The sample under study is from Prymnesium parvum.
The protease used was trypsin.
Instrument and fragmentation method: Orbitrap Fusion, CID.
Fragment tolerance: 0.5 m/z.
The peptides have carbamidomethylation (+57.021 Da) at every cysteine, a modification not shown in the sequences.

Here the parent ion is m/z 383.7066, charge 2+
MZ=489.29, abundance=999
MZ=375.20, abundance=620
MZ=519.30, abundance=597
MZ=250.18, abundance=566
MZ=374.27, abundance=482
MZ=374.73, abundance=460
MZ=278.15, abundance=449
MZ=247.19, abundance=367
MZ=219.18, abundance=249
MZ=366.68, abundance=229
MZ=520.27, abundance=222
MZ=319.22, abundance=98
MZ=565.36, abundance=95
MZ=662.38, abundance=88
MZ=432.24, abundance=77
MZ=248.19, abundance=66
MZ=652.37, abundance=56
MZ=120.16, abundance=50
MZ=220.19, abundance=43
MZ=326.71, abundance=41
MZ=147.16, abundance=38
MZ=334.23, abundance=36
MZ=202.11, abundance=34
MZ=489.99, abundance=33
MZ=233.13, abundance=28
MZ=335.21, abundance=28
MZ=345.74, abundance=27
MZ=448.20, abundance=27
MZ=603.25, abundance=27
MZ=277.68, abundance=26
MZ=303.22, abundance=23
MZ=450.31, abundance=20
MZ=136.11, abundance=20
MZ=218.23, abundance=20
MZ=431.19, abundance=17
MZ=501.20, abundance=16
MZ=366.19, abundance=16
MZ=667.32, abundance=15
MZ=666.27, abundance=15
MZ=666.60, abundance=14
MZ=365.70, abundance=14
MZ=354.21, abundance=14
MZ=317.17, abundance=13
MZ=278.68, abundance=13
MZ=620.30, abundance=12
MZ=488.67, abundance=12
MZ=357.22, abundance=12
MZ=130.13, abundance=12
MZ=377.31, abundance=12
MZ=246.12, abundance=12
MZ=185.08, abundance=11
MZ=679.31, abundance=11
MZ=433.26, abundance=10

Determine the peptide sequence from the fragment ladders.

A precursor at m/z 383.7066 with charge 2+ means a neutral mass of 765.399 Da.

y series, C-terminal end first, starting from the mass of water plus a proton (19.018):
y1 147.16: +128.14 = K/Q
y2 218.23: +71.07 = A
y3 319.22: +100.99 = T
y4 432.24: +113.02 = L/I
y5 489.29: +57.05 = G
y6 652.37: +163.08 = Y
Last y ion to MH+: 114.04 = N

From a start of one proton (1.007), the b ions read from the N-terminal end:
b2 278.15: +277.14 = possibly N + Y (order not shown)
b4 448.20: +170.05 = possibly A + V, or G + L/I (order not shown)
Gap between the last b ion and the whole peptide (MH+, less water): 300.20 = possibly H + Y, or N + W (order not shown)

Peptide match NYGITAK; calc. mass 765.402 Da. Note that the steps do not separate L from I or K from Q.

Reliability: secure
Interpreted peaks:
  147.16 y1+
  218.23 y2+
  319.22 y3+
  432.24 y4+
  489.29 y5+
  652.37 y6+
  326.71 y6++
  278.15 b2+
  448.20 b4+
  603.25 b6-NH3+
  250.18 a2+
  375.20 precursor-H2O++
  136.11 immonium Y
  433.26 y4+ M+1